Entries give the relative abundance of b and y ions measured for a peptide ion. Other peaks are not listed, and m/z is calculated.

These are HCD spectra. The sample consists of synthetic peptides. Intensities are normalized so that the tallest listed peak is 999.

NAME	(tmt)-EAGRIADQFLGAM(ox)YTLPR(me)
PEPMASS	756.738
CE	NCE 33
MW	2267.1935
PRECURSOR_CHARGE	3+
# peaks
286.187(60) [y2]
322.190(30) [b4(2+)]
359.213(40) [b1]
399.271(40) [y3]
414.250(20) [b6(2+)]
471.764(999) [b7(2+)]
487.271(10) [b3]
500.319(50) [y4]
535.793(70) [b8(2+)]
609.327(120) [b9(2+)]
663.382(70) [y5]
665.869(160) [b10(2+)]
694.380(80) [b11(2+)]
729.899(150) [b12(2+)]
803.416(70) [b13(2+)]
881.455(20) [y7]
884.948(30) [b14(2+)]
935.472(70) [b15(2+)]
938.476(70) [y8]
942.521(20) [b7]
955.501(20) [y17(2+)]
992.014(40) [b16(2+)]
1051.560(20) [y9]
1198.629(20) [y10]
1326.688(60) [y11]

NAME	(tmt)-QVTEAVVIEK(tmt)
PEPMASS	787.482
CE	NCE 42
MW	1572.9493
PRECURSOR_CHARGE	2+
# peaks
358.229(999) [b1]
376.276(430) [y1]
457.297(320) [b2]
505.318(250) [y2]
558.345(160) [b3]
618.402(200) [y3]
687.387(330) [b4]
717.471(130) [y4]
758.425(380) [b5]
816.539(50) [y5]
857.493(240) [b6]
887.576(50) [y6]
956.561(110) [b7]
1016.619(20) [y7]
1069.646(20) [b8]
1117.667(30) [y8]
1216.735(20) [y9]

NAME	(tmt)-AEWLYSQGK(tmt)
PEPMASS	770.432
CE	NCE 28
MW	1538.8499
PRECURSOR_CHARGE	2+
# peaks
301.207(410) [b1]
376.276(300) [y1]
430.250(899) [b2]
433.297(589) [y2]
561.356(300) [y3]
616.329(619) [b3]
648.388(849) [y4]
729.413(779) [b4]
811.451(999) [y5]
892.477(420) [b5]
924.535(500) [y6]
979.509(220) [b6]
1107.567(190) [b7]
1110.615(589) [y7]
1164.589(100) [b8]
1239.657(380) [y8]

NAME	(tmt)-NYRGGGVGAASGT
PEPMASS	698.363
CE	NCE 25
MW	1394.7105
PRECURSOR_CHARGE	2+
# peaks
120.066(40) [y1]
177.087(60) [y2]
264.119(70) [y3]
335.156(70) [y4]
344.213(80) [b1]
406.193(20) [y5]
463.215(40) [y6]
467.259(60) [b7(2+)]
495.770(30) [b8(2+)]
507.276(20) [b2]
531.288(190) [b9(2+)]
566.807(639) [b10(2+)]
610.323(999) [b11(2+)]
619.305(30) [y8]
638.833(849) [b12(2+)]
663.378(80) [b3]
733.348(40) [y10]
933.510(30) [b7]
1052.512(30) [y12]
1061.569(50) [b9]

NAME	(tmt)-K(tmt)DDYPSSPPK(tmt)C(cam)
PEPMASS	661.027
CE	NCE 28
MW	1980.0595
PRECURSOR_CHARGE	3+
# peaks
179.048(70) [y1]
294.218(10) [b1(2+)]
317.183(20) [y3(2+)]
351.731(190) [b2(2+)]
365.710(270) [y4(2+)]
409.245(999) [b3(2+)]
490.776(250) [b4(2+)]
501.268(90) [y7(2+)]
539.303(60) [b5(2+)]
582.819(120) [b6(2+)]
626.335(360) [b7(2+)]
633.359(110) [y3]
674.861(20) [b8(2+)]
730.412(240) [y4]
817.444(70) [y5]
904.476(50) [y6]
980.545(50) [b4]
1001.529(80) [y7]
1164.592(140) [y8]
1251.662(30) [b7]
1279.619(20) [y9]

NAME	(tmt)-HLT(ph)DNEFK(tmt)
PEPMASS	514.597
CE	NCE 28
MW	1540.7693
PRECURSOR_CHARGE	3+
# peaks
240.660(20) [b2(2+)]
262.176(80) [y2(2+)]
331.167(30) [b3(2+)]
367.229(170) [b1]
376.276(859) [y1]
383.718(10) [y4(2+)]
388.681(90) [b4(2+)]
445.702(170) [b5(2+)]
480.313(190) [b2]
510.223(250) [b6(2+)]
523.344(999) [y2]
652.387(160) [y3]
766.430(50) [y4]
776.354(10) [b4]
881.457(20) [y5]
890.397(20) [b5]
1019.440(20) [b6]

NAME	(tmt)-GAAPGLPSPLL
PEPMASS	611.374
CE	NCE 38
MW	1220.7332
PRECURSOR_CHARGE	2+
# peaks
245.186(140) [y2]
287.192(30) [b1]
342.239(569) [y3]
358.229(170) [b2]
429.271(669) [y4]
526.319(120) [b4]
583.340(739) [b5]
696.424(999) [b6]
793.477(30) [b7]
880.509(260) [b8]

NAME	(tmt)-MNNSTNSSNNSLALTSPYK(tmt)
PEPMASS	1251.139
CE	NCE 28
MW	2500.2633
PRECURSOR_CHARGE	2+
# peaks
361.211(70) [b1]
376.276(320) [y1]
475.254(100) [b2]
589.297(130) [b3]
636.392(999) [y3]
676.329(80) [b4]
723.424(729) [y4]
777.376(120) [b5]
824.472(380) [y5]
891.419(110) [b6]
937.556(320) [y6]
978.451(120) [b7]
1008.593(260) [y7]
1179.526(80) [b9]
1208.709(90) [y9]
1293.569(110) [b10]
1380.601(140) [b11]
1493.685(200) [b12]
1564.722(180) [b13]
1677.806(140) [b14]
1778.854(80) [b15]
1865.886(100) [b16]

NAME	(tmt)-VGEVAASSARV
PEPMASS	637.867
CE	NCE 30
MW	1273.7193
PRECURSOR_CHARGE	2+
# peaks
118.086(20) [y1]
274.187(50) [y2]
329.239(999) [b1]
345.224(70) [y3]
386.260(140) [b2]
432.257(50) [y4]
515.303(559) [b3]
519.289(80) [y5]
579.327(979) [b10(2+)]
590.326(100) [y6]
614.371(260) [b4]
661.363(180) [y7]
685.408(210) [b5]
756.445(190) [b6]
760.431(190) [y8]
843.477(100) [b7]
889.474(40) [y9]
930.509(60) [b8]
946.495(450) [y10]
1001.547(60) [b9]

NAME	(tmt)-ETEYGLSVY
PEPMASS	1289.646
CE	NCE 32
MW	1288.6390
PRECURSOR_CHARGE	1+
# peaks
359.213(280) [b1]
460.260(200) [b2]
589.303(799) [b3]
752.366(500) [b4]
809.388(999) [b5]
922.472(639) [b6]
1009.504(669) [b7]
1108.572(190) [b8]

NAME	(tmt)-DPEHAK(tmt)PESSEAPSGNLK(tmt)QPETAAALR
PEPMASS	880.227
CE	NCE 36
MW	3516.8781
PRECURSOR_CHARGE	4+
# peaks
175.119(363) [y1]
345.197(999) [b1]
568.827(999) [b6(2+)]
571.292(182) [b3]
602.362(182) [y6]
657.391(91) [y10(2+)]
681.875(272) [b8(2+)]
708.351(182) [b4]
779.389(91) [b5]
828.457(726) [y8]
833.428(272) [b11(2+)]
854.797(182) [b18(3+)]
868.946(363) [b12(2+)]
891.507(363) [y15(2+)]
897.483(454) [b19(3+)]
913.840(182) [y22(3+)]
927.026(272) [y16(2+)]
937.519(182) [y23(3+)]
956.516(272) [y9]
983.205(182) [y24(3+)]
1006.531(91) [b22(3+)]
1046.521(91) [b16(2+)]
1053.889(91) [b24(3+)]
1058.570(636) [y26(3+)]
1078.579(272) [y19(2+)]
1115.263(182) [b26(3+)]
1191.627(818) [y21(2+)]

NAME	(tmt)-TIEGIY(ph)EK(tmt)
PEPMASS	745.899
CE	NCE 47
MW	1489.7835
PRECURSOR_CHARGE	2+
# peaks
331.218(999) [b1]
376.276(500) [y1]
444.302(290) [b2]
505.318(170) [y2]
573.345(350) [b3]
630.366(430) [b4]
743.450(170) [b5]
748.348(100) [y3]
861.432(20) [y4]
918.453(70) [y5]